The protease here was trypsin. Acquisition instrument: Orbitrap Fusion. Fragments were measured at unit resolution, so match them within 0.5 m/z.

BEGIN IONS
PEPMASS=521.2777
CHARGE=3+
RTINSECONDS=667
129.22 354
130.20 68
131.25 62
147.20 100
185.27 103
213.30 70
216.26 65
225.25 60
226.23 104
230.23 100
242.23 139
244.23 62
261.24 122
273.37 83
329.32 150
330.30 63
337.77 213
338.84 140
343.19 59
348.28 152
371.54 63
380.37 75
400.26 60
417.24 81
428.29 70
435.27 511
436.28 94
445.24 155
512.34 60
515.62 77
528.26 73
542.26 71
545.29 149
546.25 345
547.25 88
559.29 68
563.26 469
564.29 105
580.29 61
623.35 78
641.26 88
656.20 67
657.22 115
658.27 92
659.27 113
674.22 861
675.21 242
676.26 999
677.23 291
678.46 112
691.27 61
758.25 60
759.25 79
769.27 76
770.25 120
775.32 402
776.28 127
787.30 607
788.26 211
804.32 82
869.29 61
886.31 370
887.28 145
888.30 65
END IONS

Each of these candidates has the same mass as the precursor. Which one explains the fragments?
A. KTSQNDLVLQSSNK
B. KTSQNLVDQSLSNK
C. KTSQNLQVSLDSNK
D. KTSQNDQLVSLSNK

A (KTSQNDLVLQSSNK). Matched fragment ions of the b and y series: 18 for A, 11 for B, 9 for C and 12 for D.

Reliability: 99%
What each peak is: 147.20: y_1 | 261.24: y_2 | 348.28: y_3 | 435.27: y_4 | 563.26: y_5 | 676.26: y_6 | 775.32: y_7 | 623.35: y_11++ | 230.23: b_2 | 445.24: b_4 | 674.22: b_6 | 337.77: b_6++ | 787.30: b_7 | 886.31: b_8 | 545.29: y_5-H2O | 546.25: y_5-NH3 | 659.27: y_6-NH3 | 542.26: b_5-NH3 | 656.20: b_6-H2O | 657.22: b_6-NH3 | 417.24: y_4-H2O or a_4 | 436.28: y_4 isotope | 547.25: y_5-NH3 isotope | 675.21: b_6 isotope | 677.23: y_6 isotope | 776.28: y_7 isotope | 788.26: b_7 isotope | 887.28: b_8 isotope